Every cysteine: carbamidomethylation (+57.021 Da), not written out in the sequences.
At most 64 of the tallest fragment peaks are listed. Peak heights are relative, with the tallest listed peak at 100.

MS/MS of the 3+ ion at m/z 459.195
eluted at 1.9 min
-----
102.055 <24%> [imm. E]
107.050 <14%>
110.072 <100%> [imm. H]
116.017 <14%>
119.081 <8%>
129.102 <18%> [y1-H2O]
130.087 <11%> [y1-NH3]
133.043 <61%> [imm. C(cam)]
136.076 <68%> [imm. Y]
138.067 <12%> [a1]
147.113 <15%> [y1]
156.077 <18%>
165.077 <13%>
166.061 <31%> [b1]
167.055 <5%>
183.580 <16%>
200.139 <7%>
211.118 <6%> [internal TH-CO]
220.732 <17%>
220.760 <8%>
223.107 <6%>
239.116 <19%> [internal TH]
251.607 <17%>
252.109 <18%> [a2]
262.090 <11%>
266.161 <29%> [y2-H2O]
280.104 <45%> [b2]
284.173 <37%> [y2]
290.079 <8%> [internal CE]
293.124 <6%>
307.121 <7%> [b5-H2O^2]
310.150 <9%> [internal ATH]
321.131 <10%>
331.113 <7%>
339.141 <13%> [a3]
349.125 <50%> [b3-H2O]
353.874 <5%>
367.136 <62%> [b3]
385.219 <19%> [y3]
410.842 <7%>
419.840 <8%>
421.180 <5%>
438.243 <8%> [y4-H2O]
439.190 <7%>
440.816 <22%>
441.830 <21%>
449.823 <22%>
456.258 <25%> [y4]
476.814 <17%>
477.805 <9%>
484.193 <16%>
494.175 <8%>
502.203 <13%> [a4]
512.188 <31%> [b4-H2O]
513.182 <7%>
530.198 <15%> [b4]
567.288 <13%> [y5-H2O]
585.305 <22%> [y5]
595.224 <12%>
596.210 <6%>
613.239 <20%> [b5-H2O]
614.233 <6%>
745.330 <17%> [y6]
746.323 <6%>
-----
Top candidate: [Formyl]-HNSYTCEATHK (confidence 0.90)
Chemical formula: C56H82N18O21S
Calculated mass: 1374.5623 Da
Matched intensity: 70%
Cleavages seen: 10 of 10
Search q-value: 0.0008
Observed mass: 1374.563 Da
Residues whose order the peaks leave open: none

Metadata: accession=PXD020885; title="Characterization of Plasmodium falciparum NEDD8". Material from Saccharomyces cerevisiae was analysed. The sample: strain: BY4741; material: anti-HA immunoprecipitate of cell lysate; genotype: rub1 deletion expressing HA-tagged P. falciparum NEDD8; treatment: anti-HA immunoprecipitation; medium: YPD; extract: in-gel tryptic digest. Digestion of the proteins employed trypsin. Fragmentation was carried out by HCD, with Q Exactive HF as the instrument.